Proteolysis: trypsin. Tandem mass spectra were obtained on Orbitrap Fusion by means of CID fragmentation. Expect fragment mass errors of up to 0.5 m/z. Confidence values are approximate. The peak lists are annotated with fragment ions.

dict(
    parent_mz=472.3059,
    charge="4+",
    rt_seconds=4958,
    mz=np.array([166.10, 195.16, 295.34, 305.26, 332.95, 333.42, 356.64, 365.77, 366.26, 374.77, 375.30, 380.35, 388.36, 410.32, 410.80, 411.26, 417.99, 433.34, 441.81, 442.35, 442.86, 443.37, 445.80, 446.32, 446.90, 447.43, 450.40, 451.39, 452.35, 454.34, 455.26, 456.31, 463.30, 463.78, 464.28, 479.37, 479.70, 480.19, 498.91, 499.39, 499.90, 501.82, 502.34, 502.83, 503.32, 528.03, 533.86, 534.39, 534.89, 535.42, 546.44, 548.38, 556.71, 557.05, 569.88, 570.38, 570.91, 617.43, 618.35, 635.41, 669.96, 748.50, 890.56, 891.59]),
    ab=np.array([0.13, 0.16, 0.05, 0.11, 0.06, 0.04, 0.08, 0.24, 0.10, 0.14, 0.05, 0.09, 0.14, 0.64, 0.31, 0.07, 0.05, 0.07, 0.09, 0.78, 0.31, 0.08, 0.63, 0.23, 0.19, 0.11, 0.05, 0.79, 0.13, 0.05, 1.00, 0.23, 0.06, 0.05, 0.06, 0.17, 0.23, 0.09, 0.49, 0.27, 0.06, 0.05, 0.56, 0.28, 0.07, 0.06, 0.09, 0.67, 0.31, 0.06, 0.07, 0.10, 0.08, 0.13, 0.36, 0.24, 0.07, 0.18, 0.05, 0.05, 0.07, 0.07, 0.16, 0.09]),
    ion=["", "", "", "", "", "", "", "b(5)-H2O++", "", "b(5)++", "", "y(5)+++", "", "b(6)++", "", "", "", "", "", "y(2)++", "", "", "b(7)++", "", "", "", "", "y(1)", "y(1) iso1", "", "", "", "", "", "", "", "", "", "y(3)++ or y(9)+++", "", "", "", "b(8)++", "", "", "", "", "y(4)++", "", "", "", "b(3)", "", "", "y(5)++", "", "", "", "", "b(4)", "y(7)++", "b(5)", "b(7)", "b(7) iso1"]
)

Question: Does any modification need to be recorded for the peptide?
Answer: Yes. The peptide carries the following: an iTRAQ 8-plex tag on the N-terminus, an iTRAQ 8-plex tag on K9 and an iTRAQ 8-plex tag on K10.

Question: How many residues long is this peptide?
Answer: It contains 10 residues.

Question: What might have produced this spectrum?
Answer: (+304.21)-SGVSLAALK(+304.21)K(+304.21), probability 0.99

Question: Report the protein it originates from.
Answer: Histone H1.4 (H1-4, P15865), residues 55 to 64 (not unique: other genes encoding it, 3).

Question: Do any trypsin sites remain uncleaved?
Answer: 1 altogether: after K9.